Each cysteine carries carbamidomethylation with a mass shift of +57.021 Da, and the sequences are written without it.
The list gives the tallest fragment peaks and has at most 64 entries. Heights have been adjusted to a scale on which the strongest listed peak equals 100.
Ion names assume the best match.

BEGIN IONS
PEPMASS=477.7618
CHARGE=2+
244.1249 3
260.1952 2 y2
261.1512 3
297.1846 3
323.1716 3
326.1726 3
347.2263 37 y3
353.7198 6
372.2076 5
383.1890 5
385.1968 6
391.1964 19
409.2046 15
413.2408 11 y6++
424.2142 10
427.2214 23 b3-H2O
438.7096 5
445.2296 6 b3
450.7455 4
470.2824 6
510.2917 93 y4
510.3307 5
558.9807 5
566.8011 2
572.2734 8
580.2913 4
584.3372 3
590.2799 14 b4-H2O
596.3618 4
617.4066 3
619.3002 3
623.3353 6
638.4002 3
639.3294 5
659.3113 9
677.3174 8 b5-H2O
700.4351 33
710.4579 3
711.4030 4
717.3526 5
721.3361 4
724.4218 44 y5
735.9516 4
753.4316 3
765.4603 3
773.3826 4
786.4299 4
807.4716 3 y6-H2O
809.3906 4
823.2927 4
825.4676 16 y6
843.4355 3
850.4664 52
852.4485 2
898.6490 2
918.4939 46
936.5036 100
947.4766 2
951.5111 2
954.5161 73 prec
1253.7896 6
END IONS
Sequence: ETK[+86.0368]YSLK (confidence 0.90)
Modifications: hydroxyisobutyrylation on K3; Mass error: +2.2 ppm; Bond coverage: 5 of 6; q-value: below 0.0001; From protein: ER membrane protein complex subunit 2 (Emc2, Q9CRD2); Precursor neutral mass: 953.509 Da

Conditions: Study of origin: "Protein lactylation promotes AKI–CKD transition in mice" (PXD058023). The sample material stems from Mus musculus. Sample details: material: kidney. enzyme=trypsin. The instrument was timsTOF Pro. The peak lists were processed by MaxQuant, which moves fragments of known charge to their 1+ m/z.